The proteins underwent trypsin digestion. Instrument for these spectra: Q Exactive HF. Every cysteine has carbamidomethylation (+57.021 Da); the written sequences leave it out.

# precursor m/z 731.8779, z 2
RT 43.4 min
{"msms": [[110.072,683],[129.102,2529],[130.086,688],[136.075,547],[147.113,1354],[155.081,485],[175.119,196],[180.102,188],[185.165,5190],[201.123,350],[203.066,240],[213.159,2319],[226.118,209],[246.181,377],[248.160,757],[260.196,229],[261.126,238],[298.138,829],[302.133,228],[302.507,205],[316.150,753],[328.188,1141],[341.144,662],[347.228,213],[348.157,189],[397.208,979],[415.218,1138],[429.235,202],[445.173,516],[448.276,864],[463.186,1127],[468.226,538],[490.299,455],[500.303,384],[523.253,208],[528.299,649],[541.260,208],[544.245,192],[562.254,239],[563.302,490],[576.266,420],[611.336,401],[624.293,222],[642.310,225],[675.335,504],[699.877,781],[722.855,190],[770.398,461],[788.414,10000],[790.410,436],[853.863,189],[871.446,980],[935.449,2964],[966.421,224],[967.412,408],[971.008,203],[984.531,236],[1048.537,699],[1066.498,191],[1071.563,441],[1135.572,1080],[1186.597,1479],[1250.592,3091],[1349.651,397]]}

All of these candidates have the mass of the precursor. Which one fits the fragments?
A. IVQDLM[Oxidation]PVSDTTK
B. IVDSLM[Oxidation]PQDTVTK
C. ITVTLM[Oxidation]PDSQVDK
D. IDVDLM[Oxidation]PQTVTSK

Answer: B
The number of matched b and y ions is 6 for A, 17 for B, 3 for C and 5 for D.

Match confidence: 0.99
Assignments: y1-H2O 129.102; y1-NH3 130.086; y1 147.113; a2 185.165; internal-SL 201.123; internal-DS 203.066; b2 213.159; internal-PQ 226.118; y2 248.160; internal-LM[Oxidation] 261.126; internal-DSL-H2O 298.138; internal-VDS 302.133; internal-DSL 316.150; b3 328.188; internal-PQD 341.144; y3 347.228; internal-SLM[Oxidation] 348.157; b4-H2O 397.208; b4 415.218; y4 448.276; internal-DSLM[Oxidation] 463.186; y8 2+ 468.226; a5 500.303; b5 528.299; internal-PQDTV 541.260; y5 563.302; b6-CH4SO 611.336; internal-PQDTVT 642.310; b6 675.335; p-CH4SO 2+ 699.877; y7-H2O 770.398; y7 788.414; y8-CH4SO 871.446; y8 935.449; y9-CH4SO 984.531; y9 1048.537; y10-CH4SO 1071.563; y10 1135.572; y11-CH4SO 1186.597; y11 1250.592; y12 1349.651